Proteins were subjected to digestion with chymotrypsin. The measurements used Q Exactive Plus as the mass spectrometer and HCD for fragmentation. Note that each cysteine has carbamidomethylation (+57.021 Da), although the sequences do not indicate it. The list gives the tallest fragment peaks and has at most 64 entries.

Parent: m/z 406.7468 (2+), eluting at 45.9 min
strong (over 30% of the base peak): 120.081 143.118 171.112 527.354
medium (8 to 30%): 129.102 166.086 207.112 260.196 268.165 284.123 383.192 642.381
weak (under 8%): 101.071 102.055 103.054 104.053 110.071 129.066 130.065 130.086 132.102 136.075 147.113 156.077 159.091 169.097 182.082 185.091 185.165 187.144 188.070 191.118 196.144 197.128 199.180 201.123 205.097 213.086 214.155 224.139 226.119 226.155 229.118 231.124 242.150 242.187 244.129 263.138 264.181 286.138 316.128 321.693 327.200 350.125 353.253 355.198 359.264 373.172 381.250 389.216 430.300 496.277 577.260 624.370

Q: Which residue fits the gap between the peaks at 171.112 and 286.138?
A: Peak-to-peak difference 115.026; matches aspartate (D), residue mass 115.027.

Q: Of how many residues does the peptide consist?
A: Residue count: 8.

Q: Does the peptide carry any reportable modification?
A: None.

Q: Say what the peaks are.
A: 147.113 [y1 +K]; 260.196 [y2 +I]; 359.264 [y3 +V]; 430.300 [y4 +A]; 527.354 [y5 +P]; 264.181 [y5 2+]; 642.381 [y6 +D]; 321.693 [y6 2+]; 171.112 [b2 +GL]; 286.138 [b3 +D]; 383.192 [b4 +P]; 129.102 [y1-H2O]; 130.086 [y1-NH3]; 242.187 [y2-H2O]; 624.370 [y6-H2O]; 143.118 [a2]; 355.198 [a4]; 169.097 [int(PA)]; 185.091 [int(DP-CO)]; 201.123 [int(LD-CO)]; 213.086 [int(DP)]; 229.118 [int(LD)]; 268.165 [int(PAV)]; 284.123 [int(DPA)]; 381.250 [int(PAVI)]

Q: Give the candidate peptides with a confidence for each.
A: GLDPAVIK [secure]

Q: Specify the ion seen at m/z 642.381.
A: The peak at m/z 642.381 is y6: the last 6 residues (DPAVIK), charge 1+.

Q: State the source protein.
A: Heat shock 70 kDa protein 12A (HSPA12A, O43301), residues 522 to 529.